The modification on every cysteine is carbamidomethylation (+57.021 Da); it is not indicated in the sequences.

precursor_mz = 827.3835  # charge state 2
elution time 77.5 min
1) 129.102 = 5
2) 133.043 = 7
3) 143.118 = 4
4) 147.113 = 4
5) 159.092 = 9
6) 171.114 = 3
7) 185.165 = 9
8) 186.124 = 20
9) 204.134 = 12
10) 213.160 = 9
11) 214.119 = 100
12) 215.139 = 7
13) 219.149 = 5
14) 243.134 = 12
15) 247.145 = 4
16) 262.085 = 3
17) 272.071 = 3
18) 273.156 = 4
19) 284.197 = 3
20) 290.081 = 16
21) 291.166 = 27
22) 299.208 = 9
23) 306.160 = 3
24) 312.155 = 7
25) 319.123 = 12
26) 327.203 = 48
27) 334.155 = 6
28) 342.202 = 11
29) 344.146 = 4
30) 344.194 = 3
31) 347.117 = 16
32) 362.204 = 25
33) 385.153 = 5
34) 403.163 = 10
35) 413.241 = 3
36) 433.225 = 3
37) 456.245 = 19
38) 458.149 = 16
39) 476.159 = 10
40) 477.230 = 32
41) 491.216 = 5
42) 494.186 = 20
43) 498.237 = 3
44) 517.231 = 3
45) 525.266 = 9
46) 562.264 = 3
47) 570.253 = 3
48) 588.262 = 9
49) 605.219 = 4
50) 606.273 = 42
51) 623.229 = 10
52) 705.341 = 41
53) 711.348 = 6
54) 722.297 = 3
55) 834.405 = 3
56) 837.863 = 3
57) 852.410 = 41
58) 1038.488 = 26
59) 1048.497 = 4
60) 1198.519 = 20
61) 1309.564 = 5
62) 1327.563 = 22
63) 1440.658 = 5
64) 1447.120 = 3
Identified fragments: 147.113 [y1]; 204.134 [y2]; 291.166 [y3]; 362.204 [y4]; 477.230 [y5]; 606.273 [y6]; 705.341 [y7]; 852.410 [y8]; 1038.488 [y9]; 1198.519 [y10]; 1327.563 [y11]; 1440.658 [y12]; 214.119 [b2]; 327.203 [b3]; 456.245 [b4]; 1048.497 [b8]; 129.102 [y1-18]; 273.156 [y3-18]; 344.194 [y4-18]; 588.262 [y6-18]; 834.405 [y8-18]; 186.124 [a2]; 299.208 [a3]; 185.165 [internal-VI-28]; 213.160 [internal-VI]; 215.139 [internal-IE-28]; 219.149 [internal-FV-28]; 243.134 [internal-IE]; 247.145 [internal-FV]; 262.085 [internal-EC-28]; 272.071 [internal-EC-18]; 290.081 [internal-EC]; 306.160 [internal-WF-28]; 319.123 [internal-CW-28]; 334.155 [internal-WF]; 342.202 [internal-VIE]; 344.146 [internal-VED]; 347.117 [internal-CW]; 385.153 [internal-IEC-18]; 403.163 [internal-IEC]; 433.225 [internal-WFV]; 458.149 [internal-ECW-18]; 476.159 [internal-ECW]; 491.216 [internal-FVED]; 494.186 [internal-CWF]; 562.264 [internal-WFVE]; 623.229 [internal-ECWF]; 133.043 [C(cam) immonium]; 159.092 [W immonium]
Possible sequences:
1. [+43.0058]-AVIECWFVEDASGK: high, 99%
Chemical formula: C73H108N18O24S
Mass error: +1.2 ppm
Taxon: Homo sapiens
Stretches of unproven order: A1-V2

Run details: The sample analysed here came from Homo sapiens. Experimental condition: clinical group: histologically normal; time: adult; material: CD4+ T cells; extract: basic reversed-phase peptide fractionation; method: basic reversed-phase fractionation, LTQ Orbitrap Elite; fraction: 11. Ion dissociation was performed by HCD.